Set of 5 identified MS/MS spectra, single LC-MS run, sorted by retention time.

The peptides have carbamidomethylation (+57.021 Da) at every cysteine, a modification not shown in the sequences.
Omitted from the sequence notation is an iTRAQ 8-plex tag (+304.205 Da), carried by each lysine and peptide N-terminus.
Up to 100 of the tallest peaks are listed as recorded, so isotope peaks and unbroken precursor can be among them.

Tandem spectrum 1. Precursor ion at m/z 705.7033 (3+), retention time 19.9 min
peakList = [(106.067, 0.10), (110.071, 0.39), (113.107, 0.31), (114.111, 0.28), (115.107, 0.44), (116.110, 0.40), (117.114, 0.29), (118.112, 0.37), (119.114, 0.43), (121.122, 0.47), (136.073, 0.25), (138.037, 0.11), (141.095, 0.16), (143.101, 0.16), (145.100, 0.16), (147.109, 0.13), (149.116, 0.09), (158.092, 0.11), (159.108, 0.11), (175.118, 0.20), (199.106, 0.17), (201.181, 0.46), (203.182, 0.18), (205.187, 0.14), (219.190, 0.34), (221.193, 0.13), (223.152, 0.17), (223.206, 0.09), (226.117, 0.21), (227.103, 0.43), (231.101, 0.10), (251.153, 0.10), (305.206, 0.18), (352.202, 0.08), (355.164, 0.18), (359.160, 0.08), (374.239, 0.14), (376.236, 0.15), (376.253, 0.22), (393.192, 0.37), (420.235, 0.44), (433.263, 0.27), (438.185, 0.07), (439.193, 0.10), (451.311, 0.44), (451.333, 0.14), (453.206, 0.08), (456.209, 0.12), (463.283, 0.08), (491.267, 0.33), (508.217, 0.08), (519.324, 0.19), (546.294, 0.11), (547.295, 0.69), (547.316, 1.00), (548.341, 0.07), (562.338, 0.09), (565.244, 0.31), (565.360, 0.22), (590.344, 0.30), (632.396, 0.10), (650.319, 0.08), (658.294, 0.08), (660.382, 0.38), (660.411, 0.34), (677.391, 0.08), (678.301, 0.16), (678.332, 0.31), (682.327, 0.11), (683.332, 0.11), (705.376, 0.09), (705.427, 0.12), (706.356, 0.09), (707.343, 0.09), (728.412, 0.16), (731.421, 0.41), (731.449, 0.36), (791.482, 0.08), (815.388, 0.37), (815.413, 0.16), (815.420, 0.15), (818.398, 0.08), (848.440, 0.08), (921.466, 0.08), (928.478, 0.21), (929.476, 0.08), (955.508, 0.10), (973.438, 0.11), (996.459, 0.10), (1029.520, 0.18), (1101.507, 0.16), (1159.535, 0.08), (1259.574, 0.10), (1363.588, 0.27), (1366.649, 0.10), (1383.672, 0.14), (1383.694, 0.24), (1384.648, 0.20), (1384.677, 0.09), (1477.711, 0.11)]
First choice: AGNIAPQETLHIGDSMR selected as M+1 (firm)
Modified residues: only the fixed ones; Observed mass: 2114.088 Da (M+1 peak); Stretches of unproven order: G2-N3, P6-E8, S15-M16
Marked peaks:
immonium H 110.071
reporter 113.107
reporter 114.111
reporter 115.107
reporter 116.110
reporter 117.114
reporter 118.112
reporter 119.114
reporter 121.122
y1-NH3 158.092
y1 175.118
TLH internal 352.202
PQE internal 355.164
QET internal 359.160
b1 376.253
y3 393.192
PQET internal 456.209
y4 508.217
a3 519.324
b3 547.316
y5 565.244
b4 660.411
y6 678.332
prec+++ 705.376
PQETLH internal 706.356
b5 731.421
y7 815.388
y8 928.478
y8 isotope 929.476
y9 1029.520
y12-NH3 1366.649
y12 1383.672
y12 isotope 1384.677

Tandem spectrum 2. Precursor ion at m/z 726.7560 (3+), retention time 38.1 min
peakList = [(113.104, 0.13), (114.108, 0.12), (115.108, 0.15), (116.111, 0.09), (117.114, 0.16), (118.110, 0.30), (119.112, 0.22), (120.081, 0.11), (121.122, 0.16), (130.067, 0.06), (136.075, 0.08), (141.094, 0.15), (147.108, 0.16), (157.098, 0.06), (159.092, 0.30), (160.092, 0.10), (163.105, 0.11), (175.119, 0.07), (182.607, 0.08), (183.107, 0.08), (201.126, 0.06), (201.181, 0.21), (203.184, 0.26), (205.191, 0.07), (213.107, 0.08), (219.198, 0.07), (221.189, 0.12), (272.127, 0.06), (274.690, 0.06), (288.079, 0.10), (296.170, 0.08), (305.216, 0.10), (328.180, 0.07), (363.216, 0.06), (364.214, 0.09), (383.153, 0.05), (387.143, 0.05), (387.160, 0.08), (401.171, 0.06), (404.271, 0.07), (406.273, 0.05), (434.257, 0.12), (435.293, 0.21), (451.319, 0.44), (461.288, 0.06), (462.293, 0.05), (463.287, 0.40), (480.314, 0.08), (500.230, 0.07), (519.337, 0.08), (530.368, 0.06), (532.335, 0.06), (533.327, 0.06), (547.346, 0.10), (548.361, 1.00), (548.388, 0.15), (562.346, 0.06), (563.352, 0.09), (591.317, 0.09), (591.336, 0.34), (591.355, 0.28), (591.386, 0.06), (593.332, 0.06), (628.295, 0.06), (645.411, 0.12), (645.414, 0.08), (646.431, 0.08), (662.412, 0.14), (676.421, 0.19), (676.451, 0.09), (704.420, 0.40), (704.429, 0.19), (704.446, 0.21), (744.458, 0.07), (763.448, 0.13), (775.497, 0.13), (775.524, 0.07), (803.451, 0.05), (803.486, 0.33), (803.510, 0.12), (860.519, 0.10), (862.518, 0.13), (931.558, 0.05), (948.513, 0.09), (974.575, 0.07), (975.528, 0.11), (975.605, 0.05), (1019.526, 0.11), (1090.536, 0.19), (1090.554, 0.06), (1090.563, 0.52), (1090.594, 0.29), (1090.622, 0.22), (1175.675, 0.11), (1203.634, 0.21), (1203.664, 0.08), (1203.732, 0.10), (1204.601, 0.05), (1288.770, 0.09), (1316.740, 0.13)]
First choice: LPFLVTLN(deam)PNDTPK (good)
Modified residues: deamidation on N8; Error: -4.4 ppm; Observed mass: 2177.246 Da; Stretches of unproven order: L1-F3, V5-T6, P9-T12
Marked peaks:
reporter 113.104
reporter 114.108
reporter 115.108
reporter 116.111
reporter 117.114
reporter 118.110
reporter 119.112
reporter 121.122
y2++ 274.690
y1 451.319
y2 548.361
y8-H2O++ 593.332
b3 662.412
b4 775.497
y6 975.528
b6 975.605
y7 1090.563
y8 1203.664
b8 1203.732

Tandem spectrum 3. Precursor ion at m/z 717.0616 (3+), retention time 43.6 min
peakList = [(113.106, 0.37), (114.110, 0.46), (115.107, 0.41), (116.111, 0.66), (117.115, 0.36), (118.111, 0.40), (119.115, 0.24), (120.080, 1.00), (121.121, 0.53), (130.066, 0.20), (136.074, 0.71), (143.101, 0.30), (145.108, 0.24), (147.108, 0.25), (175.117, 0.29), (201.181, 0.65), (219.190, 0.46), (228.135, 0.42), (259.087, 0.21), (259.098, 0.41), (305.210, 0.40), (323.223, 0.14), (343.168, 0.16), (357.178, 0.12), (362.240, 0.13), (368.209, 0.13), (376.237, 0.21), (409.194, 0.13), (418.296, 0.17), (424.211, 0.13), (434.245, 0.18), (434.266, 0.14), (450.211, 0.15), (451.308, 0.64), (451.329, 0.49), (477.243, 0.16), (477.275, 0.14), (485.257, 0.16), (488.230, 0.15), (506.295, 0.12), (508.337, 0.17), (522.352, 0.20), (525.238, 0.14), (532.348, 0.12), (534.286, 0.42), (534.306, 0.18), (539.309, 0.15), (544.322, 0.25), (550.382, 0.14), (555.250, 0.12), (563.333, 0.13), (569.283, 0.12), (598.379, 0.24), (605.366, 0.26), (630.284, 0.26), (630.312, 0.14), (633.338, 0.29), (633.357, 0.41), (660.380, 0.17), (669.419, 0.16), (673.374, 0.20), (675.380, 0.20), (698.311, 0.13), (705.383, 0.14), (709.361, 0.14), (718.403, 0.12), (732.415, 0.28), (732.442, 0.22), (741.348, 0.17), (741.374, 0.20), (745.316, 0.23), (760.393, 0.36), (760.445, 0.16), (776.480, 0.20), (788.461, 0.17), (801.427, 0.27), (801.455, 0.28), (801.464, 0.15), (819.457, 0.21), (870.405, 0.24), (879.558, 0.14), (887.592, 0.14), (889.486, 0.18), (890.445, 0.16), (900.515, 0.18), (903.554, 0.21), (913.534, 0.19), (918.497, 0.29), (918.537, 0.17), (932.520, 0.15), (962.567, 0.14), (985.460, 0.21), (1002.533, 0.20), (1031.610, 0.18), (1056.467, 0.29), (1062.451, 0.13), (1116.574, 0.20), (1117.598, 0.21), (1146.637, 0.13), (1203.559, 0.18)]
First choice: GDGVVSVINIESEIAANR selected as M+2 (firm)
Modified residues: only the fixed ones; Observed mass: 2148.163 Da (M+2 peak); Stretches of unproven order: D2-G3, I10-E11, I14-N17
Marked peaks:
reporter 113.106
reporter 114.110
reporter 115.107
reporter 116.111
reporter 117.115
reporter 118.111
reporter 119.115
reporter 121.121
y1 175.117
y3-NH3 343.168
b1 362.240
a3 506.295
b3 534.286
y5 544.322
b4 633.357
y6 673.374
b5 732.415
y7 760.393
b6-H2O 801.427
b6 819.457
b7-H2O 900.515
b7 918.537
y9 1002.533
b8 1031.610
y10 1116.574

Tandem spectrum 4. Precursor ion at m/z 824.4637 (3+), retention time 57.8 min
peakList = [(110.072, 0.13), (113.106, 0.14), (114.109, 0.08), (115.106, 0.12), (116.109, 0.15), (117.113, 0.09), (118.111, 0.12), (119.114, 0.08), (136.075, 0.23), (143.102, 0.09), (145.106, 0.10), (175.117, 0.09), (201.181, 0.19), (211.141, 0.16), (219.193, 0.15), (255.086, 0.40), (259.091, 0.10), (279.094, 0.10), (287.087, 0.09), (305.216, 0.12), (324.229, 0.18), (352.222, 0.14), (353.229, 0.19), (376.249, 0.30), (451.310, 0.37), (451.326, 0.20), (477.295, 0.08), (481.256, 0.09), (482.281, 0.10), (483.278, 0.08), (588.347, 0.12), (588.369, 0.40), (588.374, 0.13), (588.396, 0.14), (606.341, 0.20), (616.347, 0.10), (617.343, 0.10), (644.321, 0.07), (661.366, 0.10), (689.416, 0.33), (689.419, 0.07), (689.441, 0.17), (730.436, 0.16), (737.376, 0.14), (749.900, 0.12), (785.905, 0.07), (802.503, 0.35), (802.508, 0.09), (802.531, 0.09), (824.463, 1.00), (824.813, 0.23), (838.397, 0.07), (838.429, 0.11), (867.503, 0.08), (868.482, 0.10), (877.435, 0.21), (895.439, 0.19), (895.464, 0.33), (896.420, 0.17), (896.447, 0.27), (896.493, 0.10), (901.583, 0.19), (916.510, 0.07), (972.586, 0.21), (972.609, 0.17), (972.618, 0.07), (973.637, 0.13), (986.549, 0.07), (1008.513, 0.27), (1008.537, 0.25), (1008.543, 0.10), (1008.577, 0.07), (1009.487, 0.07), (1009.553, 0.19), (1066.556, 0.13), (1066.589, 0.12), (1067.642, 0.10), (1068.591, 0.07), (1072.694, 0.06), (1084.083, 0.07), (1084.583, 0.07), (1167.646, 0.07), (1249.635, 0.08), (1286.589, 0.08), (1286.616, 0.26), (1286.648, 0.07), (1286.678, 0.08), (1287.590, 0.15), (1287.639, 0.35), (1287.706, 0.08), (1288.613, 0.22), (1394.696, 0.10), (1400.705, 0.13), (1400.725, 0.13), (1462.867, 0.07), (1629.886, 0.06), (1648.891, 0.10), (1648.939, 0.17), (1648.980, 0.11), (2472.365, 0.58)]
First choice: ATEMTGIYDLVAVLTHK selected as M+1 (firm)
Modified residues: only the fixed ones; Observed mass: 2470.369 Da (M+1 peak); Stretches of unproven order: Y8-D9, L10-V11
Marked peaks:
immonium H 110.072
reporter 113.106
reporter 114.109
reporter 115.106
reporter 116.109
reporter 117.113
reporter 118.111
reporter 119.114
immonium Y 136.075
b1 376.249
y1 451.326
b2 477.295
y2 588.374
b3 606.341
y3 689.419
b4 737.376
y4 802.508
b5 838.429
y13++ 867.503
b6-H2O 877.435
b6 895.439
b6 isotope 896.447
y5 901.583
y6 972.618
b7 1008.537
b9 1286.616
y10 1462.867

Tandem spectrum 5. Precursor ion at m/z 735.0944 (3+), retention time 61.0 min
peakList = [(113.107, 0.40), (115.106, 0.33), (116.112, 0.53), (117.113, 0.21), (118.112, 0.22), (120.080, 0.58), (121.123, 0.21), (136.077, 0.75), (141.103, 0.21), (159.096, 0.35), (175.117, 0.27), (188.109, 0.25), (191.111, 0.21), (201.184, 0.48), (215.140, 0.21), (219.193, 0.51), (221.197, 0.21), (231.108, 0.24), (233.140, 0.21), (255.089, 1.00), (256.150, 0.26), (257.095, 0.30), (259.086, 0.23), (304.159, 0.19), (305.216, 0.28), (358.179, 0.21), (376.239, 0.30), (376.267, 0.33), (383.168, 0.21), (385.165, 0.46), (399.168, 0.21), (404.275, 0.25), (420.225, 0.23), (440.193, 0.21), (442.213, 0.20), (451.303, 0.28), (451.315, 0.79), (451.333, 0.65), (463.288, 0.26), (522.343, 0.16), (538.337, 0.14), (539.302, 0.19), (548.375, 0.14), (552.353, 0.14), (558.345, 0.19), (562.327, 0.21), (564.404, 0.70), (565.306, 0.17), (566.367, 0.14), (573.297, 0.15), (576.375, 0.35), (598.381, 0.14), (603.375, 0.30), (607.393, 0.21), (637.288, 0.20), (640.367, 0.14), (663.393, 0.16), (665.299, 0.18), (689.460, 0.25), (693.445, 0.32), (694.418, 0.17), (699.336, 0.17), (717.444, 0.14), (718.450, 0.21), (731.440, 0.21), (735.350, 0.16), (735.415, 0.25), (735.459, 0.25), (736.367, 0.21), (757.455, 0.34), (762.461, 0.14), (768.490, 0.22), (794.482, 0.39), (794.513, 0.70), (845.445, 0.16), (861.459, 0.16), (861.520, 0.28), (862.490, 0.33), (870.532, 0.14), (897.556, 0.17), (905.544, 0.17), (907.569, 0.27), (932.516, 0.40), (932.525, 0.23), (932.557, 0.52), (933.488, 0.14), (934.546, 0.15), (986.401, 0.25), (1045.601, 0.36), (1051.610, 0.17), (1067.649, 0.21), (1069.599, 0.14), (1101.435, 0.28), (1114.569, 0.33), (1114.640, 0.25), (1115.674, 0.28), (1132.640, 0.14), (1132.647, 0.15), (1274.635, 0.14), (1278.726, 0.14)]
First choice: ASLLGDAISYITELK selected as M+1 (firm)
Modified residues: only the fixed ones; Observed mass: 2202.261 Da (M+1 peak); Stretches of unproven order: A1-S2, G5-A7
Marked peaks:
reporter 113.107
reporter 115.106
reporter 116.112
reporter 117.113
reporter 118.112
reporter 121.123
immonium Y 136.077
y1 451.315
b2 463.288
a3 548.375
b3-H2O 558.345
y2 564.404
b3 576.375
b4 689.460
y3 693.445
y4 794.482
y13-H2O++ 861.520
y5 907.569
b7 932.525
b8 1045.601
b9-H2O 1114.640
b9 1132.647

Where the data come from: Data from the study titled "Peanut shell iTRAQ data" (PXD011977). Organism: Arachis hypogaea. Recorded for this sample: run type: fraction series; material: shell; extract: high-pH reversed-phase peptide fraction; itraq channels: mixed treatment conditions. The sample was digested using trypsin. Spectra from TripleTOF 5600.